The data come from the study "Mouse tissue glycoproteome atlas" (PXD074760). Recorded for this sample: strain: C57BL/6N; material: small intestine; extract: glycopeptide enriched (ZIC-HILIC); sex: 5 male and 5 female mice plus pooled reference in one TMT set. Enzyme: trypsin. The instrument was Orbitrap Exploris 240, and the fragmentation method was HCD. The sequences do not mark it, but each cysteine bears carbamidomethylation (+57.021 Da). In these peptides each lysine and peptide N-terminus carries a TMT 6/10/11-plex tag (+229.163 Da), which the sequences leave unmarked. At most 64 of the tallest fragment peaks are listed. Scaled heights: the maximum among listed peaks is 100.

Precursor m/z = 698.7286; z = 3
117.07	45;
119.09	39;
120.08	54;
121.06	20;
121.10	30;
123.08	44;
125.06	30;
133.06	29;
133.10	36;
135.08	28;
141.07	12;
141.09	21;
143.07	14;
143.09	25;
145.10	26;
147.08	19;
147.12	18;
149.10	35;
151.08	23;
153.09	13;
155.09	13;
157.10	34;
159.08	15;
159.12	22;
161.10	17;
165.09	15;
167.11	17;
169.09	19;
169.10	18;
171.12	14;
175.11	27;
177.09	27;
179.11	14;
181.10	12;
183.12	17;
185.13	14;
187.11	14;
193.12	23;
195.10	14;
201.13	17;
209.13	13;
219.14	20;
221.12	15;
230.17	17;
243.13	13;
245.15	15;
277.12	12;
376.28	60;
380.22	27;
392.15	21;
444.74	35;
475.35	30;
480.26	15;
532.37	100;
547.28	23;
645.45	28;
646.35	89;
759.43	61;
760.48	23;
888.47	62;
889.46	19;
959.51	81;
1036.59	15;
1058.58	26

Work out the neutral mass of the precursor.
2093.164 Da = 3 × (m/z − 1.00728).

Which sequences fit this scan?
1. ADMVIEAVFEDLGVK, very high

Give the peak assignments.
376.28 y1 +K | 475.35 y2 +V | 532.37 y3 +G | 645.45 y4 +L | 760.48 y5 +D | 1036.59 y7 +FE | 547.28 b3 +ADM | 646.35 b4 +V | 759.43 b5 +I | 888.47 b6 +E | 959.51 b7 +A | 1058.58 b8 +V | 392.15 internal-FED | 120.08 Imm-F | 230.17 cleaved tag

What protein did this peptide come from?
Trifunctional enzyme subunit alpha, mitochondrial (Hadha, Q8BMS1), residues 441 to 455.

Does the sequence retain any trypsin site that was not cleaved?
Zero.

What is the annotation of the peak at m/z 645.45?
Assignment for m/z 645.45: y4, i.e. the last 4 residues (LGVK), charge 1+.

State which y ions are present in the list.
y1, y2, y3, y4, y5 and y7.